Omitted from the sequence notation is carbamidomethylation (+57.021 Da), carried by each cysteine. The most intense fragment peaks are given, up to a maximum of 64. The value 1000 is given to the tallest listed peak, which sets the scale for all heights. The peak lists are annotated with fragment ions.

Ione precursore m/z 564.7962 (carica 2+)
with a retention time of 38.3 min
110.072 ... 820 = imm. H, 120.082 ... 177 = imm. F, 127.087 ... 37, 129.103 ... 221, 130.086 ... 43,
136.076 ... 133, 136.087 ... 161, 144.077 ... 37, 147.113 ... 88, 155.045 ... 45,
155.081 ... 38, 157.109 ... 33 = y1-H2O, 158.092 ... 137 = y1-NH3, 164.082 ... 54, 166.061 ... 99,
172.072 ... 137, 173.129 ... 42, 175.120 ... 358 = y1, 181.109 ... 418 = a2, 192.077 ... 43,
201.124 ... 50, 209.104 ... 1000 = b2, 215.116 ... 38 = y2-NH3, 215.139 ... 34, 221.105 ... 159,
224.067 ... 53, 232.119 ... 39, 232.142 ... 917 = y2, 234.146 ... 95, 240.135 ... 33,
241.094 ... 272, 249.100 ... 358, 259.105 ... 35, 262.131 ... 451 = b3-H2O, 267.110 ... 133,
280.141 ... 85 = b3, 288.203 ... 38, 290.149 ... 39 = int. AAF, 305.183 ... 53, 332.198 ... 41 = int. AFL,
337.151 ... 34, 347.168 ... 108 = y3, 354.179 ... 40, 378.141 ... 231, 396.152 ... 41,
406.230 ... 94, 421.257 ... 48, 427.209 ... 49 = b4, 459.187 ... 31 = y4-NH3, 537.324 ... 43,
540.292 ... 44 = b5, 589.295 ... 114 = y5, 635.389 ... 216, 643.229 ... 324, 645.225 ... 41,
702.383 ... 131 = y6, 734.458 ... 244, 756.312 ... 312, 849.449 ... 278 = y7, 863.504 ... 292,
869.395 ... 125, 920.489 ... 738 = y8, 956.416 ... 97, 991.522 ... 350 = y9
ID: HAAFLLEDGR
Chance of being right: 99%
Chemical formula: C50H77N15O15
Backbone bonds with an ion: 8 of 9
Protein's organism: Homo sapiens
Residues whose order the peaks leave open: L6-E7

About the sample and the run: Derived from Homo sapiens. How were the ions fragmented? By HCD.